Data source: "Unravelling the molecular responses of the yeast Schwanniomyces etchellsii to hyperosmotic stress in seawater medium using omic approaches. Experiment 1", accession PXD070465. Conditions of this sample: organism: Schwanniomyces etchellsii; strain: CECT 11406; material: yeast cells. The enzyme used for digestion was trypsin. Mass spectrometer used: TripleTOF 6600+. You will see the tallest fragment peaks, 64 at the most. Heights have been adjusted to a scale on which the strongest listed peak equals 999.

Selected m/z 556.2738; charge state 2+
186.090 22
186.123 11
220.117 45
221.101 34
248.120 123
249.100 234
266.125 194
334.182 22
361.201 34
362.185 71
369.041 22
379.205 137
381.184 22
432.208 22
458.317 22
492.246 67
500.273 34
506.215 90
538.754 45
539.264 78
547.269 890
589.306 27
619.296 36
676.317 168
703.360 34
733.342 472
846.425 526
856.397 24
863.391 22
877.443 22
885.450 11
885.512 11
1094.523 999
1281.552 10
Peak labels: [(506.215, "y4"), (619.296, "y5 +L"), (676.317, "y6 +G"), (733.342, "y7 +G"), (846.425, "y8 +I"), (492.246, "y9++ +H"), (266.125, "b2 +QH"), (379.205, "b3 +I"), (249.100, "b2-NH3"), (361.201, "b3-H2O"), (362.185, "b3-NH3"), (589.306, "b6-NH3"), (703.360, "b7-NH3"), (863.391, "b8-NH3"), (547.269, "p-H2O++")]
Call: QHIGGLNC(cam)GR
Posterior probability: 0.99
Modifications: carbamidomethylation on C8 | Chemical formula: C44H74N18O14S | Calculated monoisotopic mass: 1110.5353 Da | Precursor error: -2.0 ppm | Share of listed intensity explained: 66% | Bond coverage: 6 of 9 | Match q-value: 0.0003 | Measured neutral mass: 1110.533 Da | Order not fixed by the main ion series: N7-R10